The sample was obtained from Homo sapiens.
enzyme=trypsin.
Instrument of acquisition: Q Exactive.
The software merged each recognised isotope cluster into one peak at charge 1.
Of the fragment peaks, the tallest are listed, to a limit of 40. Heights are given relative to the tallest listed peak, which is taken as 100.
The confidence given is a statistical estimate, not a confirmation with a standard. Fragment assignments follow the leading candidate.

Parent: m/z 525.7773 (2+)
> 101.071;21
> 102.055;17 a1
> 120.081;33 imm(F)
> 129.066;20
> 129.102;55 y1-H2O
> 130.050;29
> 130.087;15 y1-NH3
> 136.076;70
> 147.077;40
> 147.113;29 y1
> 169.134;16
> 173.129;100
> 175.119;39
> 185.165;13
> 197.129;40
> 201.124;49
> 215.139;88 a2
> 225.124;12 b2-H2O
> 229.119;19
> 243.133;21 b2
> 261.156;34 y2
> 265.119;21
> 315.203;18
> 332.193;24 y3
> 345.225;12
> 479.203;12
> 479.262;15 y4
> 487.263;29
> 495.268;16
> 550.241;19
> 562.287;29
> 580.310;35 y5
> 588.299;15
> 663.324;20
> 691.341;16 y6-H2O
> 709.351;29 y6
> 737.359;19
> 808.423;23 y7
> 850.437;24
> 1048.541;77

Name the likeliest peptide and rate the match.
  EIVETFANK | confident

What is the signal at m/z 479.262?
The annotation at m/z 479.262 is y4, which stands for the last 4 residues (FANK), charge 1+.